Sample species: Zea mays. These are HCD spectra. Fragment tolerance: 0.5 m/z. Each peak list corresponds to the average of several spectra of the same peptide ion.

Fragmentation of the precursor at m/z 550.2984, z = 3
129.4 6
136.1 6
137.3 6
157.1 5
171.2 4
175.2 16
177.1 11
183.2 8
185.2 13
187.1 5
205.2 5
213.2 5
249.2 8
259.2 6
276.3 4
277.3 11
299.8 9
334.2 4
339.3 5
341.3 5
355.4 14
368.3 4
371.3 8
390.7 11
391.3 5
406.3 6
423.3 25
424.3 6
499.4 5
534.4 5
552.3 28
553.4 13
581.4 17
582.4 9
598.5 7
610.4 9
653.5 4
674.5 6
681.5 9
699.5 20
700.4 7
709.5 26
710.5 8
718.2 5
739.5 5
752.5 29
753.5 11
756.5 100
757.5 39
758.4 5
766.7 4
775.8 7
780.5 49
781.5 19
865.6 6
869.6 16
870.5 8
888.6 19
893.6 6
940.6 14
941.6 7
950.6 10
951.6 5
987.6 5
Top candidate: VDRPLQALGFEFTR
Assignment confidence: 99%
Also possible: n/a
Formula: C75H117N21O21 | Backbone bonds with an ion: 11 of 13
Fragment assignments: [(175.2, "y1"), (276.3, "y2"), (423.3, "y3"), (552.3, "y4"), (699.5, "y5"), (756.5, "y6"), (869.6, "y7"), (940.6, "y8"), (718.2, "y12++"), (371.3, "b3"), (581.4, "b5"), (709.5, "b6"), (355.4, "b6++"), (780.5, "b7"), (390.7, "b7++"), (893.6, "b8"), (950.6, "b9"), (406.3, "y3-NH3"), (534.4, "y4-H2O"), (739.5, "y6-NH3"), (187.1, "a2"), (681.5, "a6"), (424.3, "y3 13C"), (553.4, "y4 13C"), (700.4, "y5 13C"), (710.5, "b6 13C"), (757.5, "y6 13C"), (781.5, "b7 13C"), (870.5, "y7 13C"), (941.6, "y8 13C"), (951.6, "b9 13C")]